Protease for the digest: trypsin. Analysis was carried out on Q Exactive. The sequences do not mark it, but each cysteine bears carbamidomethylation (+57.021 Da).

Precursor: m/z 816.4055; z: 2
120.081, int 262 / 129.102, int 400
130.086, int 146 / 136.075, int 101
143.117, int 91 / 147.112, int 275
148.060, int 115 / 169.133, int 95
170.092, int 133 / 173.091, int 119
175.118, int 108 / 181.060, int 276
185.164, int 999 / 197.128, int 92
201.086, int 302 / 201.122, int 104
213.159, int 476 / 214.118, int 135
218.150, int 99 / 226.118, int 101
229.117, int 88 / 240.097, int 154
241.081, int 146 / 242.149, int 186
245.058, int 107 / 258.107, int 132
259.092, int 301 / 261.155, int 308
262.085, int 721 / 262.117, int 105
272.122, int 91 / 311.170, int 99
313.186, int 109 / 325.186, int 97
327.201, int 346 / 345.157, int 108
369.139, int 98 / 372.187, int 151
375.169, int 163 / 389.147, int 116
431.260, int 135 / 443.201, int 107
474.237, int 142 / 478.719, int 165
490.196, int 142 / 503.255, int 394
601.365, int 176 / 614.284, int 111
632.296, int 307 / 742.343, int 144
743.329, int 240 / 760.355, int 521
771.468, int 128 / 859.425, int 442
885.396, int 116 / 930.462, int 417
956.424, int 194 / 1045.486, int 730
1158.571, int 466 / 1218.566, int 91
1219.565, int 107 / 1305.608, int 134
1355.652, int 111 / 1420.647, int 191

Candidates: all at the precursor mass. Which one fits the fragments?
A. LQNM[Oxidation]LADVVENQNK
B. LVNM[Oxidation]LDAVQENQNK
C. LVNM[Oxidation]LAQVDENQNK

Choice B, LVNM[Oxidation]LDAVQENQNK. b and y ions matched to peaks: 5 for A, 13 for B and 10 for C.

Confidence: near certain
Fragment ions: 129.102: y1-H2O, 130.086: y1-NH3, 147.112: y1, 185.164: a2, 201.122: internal LD-CO, 213.159: b2, 214.118: internal VN, 229.117: internal LD, 240.097: internal QE-H2O, 258.107: internal QE, 261.155: y2, 262.085: internal NM[Oxidation], 327.201: b3, 372.187: y3-NH3, 375.169: internal NM[Oxidation]L, 474.237: b4, 490.196: internal NM[Oxidation]LD, 503.255: y4, 614.284: y5-H2O, 632.296: y5, 742.343: y6-H2O, 743.329: y6-NH3, 760.355: y6, 859.425: y7, 930.462: y8, 1045.486: y9, 1158.571: y10, 1305.608: y11, 1355.652: y12-CH4SO